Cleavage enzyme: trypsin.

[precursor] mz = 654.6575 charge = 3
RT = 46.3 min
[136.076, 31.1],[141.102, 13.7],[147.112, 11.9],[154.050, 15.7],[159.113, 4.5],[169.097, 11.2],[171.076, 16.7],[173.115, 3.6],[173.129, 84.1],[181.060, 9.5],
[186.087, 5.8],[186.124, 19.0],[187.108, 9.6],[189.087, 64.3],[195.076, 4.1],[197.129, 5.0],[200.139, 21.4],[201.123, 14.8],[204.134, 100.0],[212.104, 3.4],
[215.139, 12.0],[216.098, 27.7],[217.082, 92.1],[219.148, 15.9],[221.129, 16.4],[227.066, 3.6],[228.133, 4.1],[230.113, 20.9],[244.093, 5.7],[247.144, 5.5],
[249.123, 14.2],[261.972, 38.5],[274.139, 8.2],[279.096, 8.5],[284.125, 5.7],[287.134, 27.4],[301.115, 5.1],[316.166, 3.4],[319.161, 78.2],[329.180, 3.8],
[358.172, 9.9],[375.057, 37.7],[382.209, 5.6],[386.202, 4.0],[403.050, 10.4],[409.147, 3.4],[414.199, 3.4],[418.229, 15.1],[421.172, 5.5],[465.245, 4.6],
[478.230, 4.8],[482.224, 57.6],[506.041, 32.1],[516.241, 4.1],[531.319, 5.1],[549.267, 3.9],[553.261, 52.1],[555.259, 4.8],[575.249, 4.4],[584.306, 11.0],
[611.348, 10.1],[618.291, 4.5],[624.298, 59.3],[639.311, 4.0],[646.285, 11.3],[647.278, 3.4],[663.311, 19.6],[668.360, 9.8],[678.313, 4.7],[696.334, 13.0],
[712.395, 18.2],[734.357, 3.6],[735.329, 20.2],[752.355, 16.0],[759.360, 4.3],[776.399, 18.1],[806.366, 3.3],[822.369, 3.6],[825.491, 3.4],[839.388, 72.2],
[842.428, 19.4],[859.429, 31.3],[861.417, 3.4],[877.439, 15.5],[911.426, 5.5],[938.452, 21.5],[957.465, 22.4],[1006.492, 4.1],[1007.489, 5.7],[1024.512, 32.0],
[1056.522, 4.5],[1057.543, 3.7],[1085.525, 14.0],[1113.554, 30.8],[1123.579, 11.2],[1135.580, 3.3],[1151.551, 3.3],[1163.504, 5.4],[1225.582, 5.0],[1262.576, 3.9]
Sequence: AKYDANITFVSQAAYDK[+57.0215]
Estimated confidence: leaning
Measured neutral mass: 1960.951 Da
Interpreted peaks: 136.076: immonium Y, 186.087: AN internal, 186.124: y1-18, 187.108: y1-17, 197.129: IT-18 internal, 200.139: b2, 204.134: y1, 215.139: IT internal, 216.098: SQ internal, 219.148: FV-28 internal, 221.129: TF-28 internal, 228.133: NI internal, 247.144: FV internal, 249.123: TF internal, 279.096: YD internal, 287.134: SQA internal, 301.115: DAN internal, 319.161: y2, 329.180: NIT internal, 358.172: SQAA internal, 386.202: VSQA internal, 414.199: DANI internal, 421.172: AAYD internal, 478.230: b4, 482.224: y3, 549.267: b5, 553.261: y4, 624.298: y5, 646.285: b6-17, 647.278: b6-17 isotope, 663.311: b6, 735.329: y6-17, 752.355: y6, 759.360: b7-17, 776.399: b7, 822.369: y7-17, 839.388: y7, 859.429: b8-18, 877.439: b8, 938.452: y8, 1006.492: b9-18, 1007.489: b9-17, 1024.512: b9, 1085.525: y9, 1123.579: b10